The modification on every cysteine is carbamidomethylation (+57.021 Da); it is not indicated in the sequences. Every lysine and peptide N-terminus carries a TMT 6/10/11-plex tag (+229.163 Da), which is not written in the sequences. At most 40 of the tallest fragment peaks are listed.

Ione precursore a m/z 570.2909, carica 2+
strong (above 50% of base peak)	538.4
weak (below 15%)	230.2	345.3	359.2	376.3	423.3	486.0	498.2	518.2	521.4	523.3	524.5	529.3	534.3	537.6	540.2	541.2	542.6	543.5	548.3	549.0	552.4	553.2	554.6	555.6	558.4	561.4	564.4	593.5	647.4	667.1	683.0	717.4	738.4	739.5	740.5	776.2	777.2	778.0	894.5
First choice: CVLDTM(+15.99)R
Certainty: toss-up
Other possibilities: none in contention
Precursor neutral mass: 1138.567 Da
Ion assignments:
* 423.3 = y3
* 538.4 = y4
* 561.4 = precursor-H2O++
* 717.4 = b4

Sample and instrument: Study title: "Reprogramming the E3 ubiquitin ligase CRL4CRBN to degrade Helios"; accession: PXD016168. This one is from Homo sapiens. Sample details: run type: fraction series; strain: Jurkat; material: cells; health: T-cell acute lymphoblastic leukemia cell line; time: 4 hours; tmt channels: vehicle (DMSO) x3, ALV1 1 µM, ALV2 1 µM; fraction: 24. Digestion enzyme: trypsin. Instrument: Orbitrap Fusion Lumos, CID. Fragment m/z values are accurate only to about 0.5.